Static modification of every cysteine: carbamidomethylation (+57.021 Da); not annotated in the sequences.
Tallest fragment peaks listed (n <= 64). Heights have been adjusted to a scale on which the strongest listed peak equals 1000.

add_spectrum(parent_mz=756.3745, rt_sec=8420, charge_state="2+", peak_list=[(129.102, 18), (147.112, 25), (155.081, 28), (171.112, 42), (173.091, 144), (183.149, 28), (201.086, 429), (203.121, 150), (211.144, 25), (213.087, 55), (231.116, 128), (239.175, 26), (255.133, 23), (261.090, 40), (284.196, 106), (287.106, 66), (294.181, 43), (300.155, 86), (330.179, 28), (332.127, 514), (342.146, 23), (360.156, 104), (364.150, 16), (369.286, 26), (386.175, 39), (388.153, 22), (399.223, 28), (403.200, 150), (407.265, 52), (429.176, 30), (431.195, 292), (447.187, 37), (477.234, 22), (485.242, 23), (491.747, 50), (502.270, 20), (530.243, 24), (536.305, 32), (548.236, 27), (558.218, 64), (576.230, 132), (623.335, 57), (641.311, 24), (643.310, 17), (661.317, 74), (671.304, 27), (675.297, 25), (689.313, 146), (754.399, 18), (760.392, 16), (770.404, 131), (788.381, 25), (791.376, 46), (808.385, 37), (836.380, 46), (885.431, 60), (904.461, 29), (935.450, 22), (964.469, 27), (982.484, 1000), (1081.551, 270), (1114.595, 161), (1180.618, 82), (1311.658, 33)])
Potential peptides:
1. AEMVVPDFSELFK [secure, 99%]
Calculated mass: 1510.7378 Da | Precursor error: -2.2 ppm | Backbone bonds with an ion: 11 of 12 | Organism: Homo sapiens | Residues the ladder does not order: A1-E2
Assignments: 147.112 = y1, 294.181 = y2, 407.265 = y3, 536.305 = y4, 623.335 = y5, 770.404 = y6, 885.431 = y7, 982.484 = y8, 491.747 = y8++, 1081.551 = y9, 1180.618 = y10, 1311.658 = y11, 201.086 = b2, 332.127 = b3, 431.195 = b4, 129.102 = y1-H2O, 964.469 = y8-H2O, 173.091 = a2, 403.200 = a4, 203.121 = int(MV-CO), 213.087 = int(PD), 231.116 = int(MV), 261.090 = int(EM), 342.146 = int(EMV-H2O), 360.156 = int(EMV), 364.150 = int(FSE), 447.187 = int(PDFS), 477.234 = int(FSEL), 576.230 = int(PDFSE), 689.313 = int(PDFSEL)
Probable co-eluting peptide: LGLIPLISDDIVDK (2+), giving 171.112 = b2, 284.196 = b3, 791.376 = y7, 904.461 = y8, 1114.595 = y10

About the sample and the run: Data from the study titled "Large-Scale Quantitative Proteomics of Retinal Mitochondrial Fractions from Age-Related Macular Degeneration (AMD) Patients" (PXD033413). Sample from Homo sapiens. The sample: material: retinal pigment epithelium, organelle-enriched fraction; clinical group: early AMD (Minnesota Grading System stage 2). Digestion enzyme: trypsin. Instrument = Orbitrap Fusion Lumos.